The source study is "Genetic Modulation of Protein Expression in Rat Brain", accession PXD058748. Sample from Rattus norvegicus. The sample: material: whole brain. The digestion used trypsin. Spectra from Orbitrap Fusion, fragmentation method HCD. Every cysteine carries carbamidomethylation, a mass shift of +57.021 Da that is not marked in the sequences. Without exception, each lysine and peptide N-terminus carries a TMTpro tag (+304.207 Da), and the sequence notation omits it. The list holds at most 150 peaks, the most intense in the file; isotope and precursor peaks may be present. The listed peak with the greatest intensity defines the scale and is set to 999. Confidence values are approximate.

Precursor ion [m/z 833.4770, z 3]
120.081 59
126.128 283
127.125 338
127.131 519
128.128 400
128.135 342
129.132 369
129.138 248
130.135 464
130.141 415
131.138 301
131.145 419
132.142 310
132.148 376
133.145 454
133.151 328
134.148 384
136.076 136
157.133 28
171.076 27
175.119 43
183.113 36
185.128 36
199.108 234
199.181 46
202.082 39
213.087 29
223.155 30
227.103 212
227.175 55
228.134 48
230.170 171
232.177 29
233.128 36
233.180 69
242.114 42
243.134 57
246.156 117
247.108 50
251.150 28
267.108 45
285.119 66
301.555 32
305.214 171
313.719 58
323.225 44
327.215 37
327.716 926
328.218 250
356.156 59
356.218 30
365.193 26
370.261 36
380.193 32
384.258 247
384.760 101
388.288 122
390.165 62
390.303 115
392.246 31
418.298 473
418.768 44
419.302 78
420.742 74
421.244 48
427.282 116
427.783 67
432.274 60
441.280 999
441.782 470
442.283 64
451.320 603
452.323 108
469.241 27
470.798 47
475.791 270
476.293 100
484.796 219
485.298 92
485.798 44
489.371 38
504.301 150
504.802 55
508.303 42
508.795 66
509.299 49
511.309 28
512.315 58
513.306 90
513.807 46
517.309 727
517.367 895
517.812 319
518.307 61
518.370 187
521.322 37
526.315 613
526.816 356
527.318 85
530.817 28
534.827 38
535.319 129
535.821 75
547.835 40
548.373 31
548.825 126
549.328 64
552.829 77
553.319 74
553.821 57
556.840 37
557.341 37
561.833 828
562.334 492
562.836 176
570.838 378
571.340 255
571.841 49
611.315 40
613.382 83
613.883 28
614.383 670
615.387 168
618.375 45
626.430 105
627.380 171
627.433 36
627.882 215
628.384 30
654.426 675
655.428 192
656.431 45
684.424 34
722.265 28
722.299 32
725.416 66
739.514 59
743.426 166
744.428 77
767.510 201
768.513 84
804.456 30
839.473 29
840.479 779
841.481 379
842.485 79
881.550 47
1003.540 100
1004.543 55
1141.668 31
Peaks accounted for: 126.13: reporter ion | 127.13: reporter ion | 127.13: reporter ion | 128.13: reporter ion | 128.14: reporter ion | 129.13: reporter ion | 129.14: reporter ion | 130.14: reporter ion | 130.14: reporter ion | 131.14: reporter ion | 131.15: reporter ion | 132.14: reporter ion | 132.15: reporter ion | 133.15: reporter ion | 133.15: reporter ion | 134.15: reporter ion | 136.08: Y immonium | 157.13: AL-CO internal | 185.13: AL internal | 199.11: PE-CO internal | 199.18: LL-CO internal | 202.08: NS internal | 223.16: HI-CO internal | 227.10: PE internal | 227.18: LL internal | 228.13: IN internal | 243.13: LE internal | 251.15: HI internal | 305.21: cleaved tag | 327.72: b(3)++ | 328.22: b(3)++ 13C | 356.22: LLE internal | 365.19: HIN internal | 384.26: b(4)++ | 384.76: b(4)++ 13C | 390.17: EYP internal | 390.30: a(1) | 418.30: b(1) | 419.30: b(1) 13C | 420.74: y(4)++ | 421.24: y(4)++ 13C | 432.27: b(5)-H2O++ | 441.28: b(5)++ | 441.78: b(5)++ 13C | 442.28: b(5)++ 13C2 | 451.32: y(1) | 452.32: y(1) 13C | 475.79: b(6)-H2O++ | 476.29: b(6)-H2O++ 13C | 484.80: b(6)++ | 485.30: b(6)++ 13C | 485.80: b(6)++ 13C2 | 489.37: a(2) | 517.37: b(2) | 518.37: b(2) 13C | 526.32: b(7)-H2O++ | 526.82: b(7)-H2O++ 13C | 527.32: b(7)-H2O++ 13C2 | 535.32: b(7)++ | 535.82: b(7)++ 13C | 561.83: b(8)-H2O++ | 562.33: b(8)-H2O++ 13C | 562.84: b(8)-H2O++ 13C2 | 570.84: b(8)++ | 571.34: b(8)++ 13C | 571.84: b(8)++ 13C2 | 614.38: y(2) | 615.39: y(2) 13C | 618.38: b(9)-H2O++ | 626.43: a(3) | 627.38: b(9)++ | 627.43: a(3) 13C | 627.88: b(9)++ 13C | 628.38: b(9)++ 13C2 | 654.43: b(3) | 655.43: b(3) 13C | 656.43: b(3) 13C2 | 725.42: y(3)-H2O | 739.51: a(4) | 743.43: y(3) | 744.43: y(3) 13C | 767.51: b(4) | 768.51: b(4) 13C | 840.48: y(4) | 841.48: y(4) 13C | 842.49: y(4) 13C2 | 881.55: b(5) | 1003.54: y(5) | 1004.54: y(5) 13C
Best hit: LVHINSTALLEYPEYK [0.99]
Modifications: only the fixed ones
Chemical formula: C104[13C]14H186N22[15N]4O32
Monoisotopic mass: 2497.4078 Da
Precursor mass error: +0.6 ppm
Intensity explained: 84%
Backbone bonds with an ion: 14 of 15
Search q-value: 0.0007
Source protein: FAST kinase domain-containing protein 4 (Tbrg4, Q5M9G9)
Position in protein: 452-467
Residues the ladder does not order: L10-E11